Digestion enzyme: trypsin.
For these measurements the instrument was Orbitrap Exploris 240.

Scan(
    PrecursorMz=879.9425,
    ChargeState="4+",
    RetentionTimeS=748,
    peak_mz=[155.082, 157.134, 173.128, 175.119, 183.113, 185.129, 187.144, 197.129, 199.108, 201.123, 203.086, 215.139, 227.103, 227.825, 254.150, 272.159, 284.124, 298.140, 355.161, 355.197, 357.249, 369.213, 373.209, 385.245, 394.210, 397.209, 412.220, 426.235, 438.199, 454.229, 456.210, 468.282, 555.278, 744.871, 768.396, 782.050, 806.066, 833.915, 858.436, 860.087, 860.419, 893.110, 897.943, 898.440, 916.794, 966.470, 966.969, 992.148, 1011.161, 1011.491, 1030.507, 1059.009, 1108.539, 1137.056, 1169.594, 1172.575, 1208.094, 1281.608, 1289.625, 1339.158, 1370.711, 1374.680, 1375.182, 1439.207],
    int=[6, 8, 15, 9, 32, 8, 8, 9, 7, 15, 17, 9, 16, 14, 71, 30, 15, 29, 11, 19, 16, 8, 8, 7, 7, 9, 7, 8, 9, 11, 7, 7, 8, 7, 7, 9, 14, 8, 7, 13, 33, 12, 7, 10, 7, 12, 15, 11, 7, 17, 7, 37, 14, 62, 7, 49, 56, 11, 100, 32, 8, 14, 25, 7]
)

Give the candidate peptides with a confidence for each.
1. ISALTGPEAVYAAGVGQHQMWAAQFVEFERPR (prob. 99%)

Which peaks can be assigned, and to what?
internal GP	155.082
internal AL-CO	157.134
a2	173.128
y1	175.119
b2-H2O	183.113
internal AL	185.129
internal LT-CO	187.144
internal LT-H2O	197.129
internal PE-CO	199.108
b2	201.123
internal LT	215.139
internal PE	227.103
b3-H2O	254.150
b3	272.159
internal GPE	284.124
internal PEA	298.140
internal GPEA	355.161
a4	357.249
internal LTGP	369.213
internal SALT	373.209
b4	385.245
internal PEAV	397.209
b5-H2O	468.282
y12^2+	768.396
y20^3+	782.050
y13^2+	833.915
y22^3+	860.087
y22^3+ isotope	860.419
y23^3+	893.110
y14^2+	897.943
y14^2+ isotope	898.440
y24^3+	916.794
y15^2+	966.470
y15^2+ isotope	966.969
y26^3+	992.148
y27^3+	1011.161
y27^3+ isotope	1011.491
y16^2+	1030.507
y17^2+	1059.009
y18^2+	1108.539
y19^2+	1137.056
y20^2+	1172.575
y21^2+	1208.094
y22^2+	1289.625
y23^2+	1339.158
y24^2+	1374.680
y24^2+ isotope	1375.182
y25^2+	1439.207

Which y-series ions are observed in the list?
y1, y12, y13, y14, y15, y16, y17, y18, y19, y20, y21, y22, y23, y24, y25, y26 and y27.

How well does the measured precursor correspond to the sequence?
The error is 0.0 ppm, given a calculated m/z of 879.9425.